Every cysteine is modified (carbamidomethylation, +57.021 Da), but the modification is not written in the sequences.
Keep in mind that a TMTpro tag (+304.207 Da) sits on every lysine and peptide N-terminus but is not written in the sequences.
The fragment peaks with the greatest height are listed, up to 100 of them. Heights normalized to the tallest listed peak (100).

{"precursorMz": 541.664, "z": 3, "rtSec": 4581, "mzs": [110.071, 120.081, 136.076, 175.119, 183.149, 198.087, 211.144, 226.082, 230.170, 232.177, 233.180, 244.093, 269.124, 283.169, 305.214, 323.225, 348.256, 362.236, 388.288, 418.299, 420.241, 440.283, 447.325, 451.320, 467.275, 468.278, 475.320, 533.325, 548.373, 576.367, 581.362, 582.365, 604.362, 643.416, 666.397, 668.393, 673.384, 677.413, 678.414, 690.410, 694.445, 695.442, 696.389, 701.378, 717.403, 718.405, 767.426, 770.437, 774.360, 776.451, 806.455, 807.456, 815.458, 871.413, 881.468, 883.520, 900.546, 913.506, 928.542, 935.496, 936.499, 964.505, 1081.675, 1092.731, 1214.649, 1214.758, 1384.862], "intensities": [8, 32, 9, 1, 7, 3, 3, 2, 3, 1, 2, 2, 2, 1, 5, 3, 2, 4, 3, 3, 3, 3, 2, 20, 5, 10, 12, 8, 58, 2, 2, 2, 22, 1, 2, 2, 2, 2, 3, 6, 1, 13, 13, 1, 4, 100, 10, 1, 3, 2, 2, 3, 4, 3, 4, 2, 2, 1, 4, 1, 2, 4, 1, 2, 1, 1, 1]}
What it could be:
1. GLENPLFPK, probability 99%
Theoretical neutral mass: 1621.9689 Da | Bond coverage: 8 of 8 | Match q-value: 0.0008 | Measured neutral mass: 1621.970 Da | Residues the ladder does not order: none
Matched peaks:
120.081  imm F
183.149  int PL-CO
211.144  int PL
226.082  int EN-H2O
244.093  int EN
305.214  tag ion
362.236  b(1)
447.325  a(2)
451.320  y(1)
475.320  b(2)
548.373  y(2)
576.367  a(3)
604.362  b(3)
678.414  y(3)-NH3
690.410  a(4)
695.442  y(3)
701.378  b(4)-NH3
718.405  b(4)
815.458  b(5)
900.546  a(6)
928.542  b(6)

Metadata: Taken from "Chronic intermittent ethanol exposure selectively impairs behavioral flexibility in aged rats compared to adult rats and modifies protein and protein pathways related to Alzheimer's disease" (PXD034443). Sample origin: Rattus norvegicus. Recorded for this sample: material: hippocampus; time: aged (70 weeks old at start); tmt mix: ethanol gavage and water gavage rats; fraction: 14. Protease for the digest: trypsin. The mass spectrometer used for acquisition was Q Exactive HF.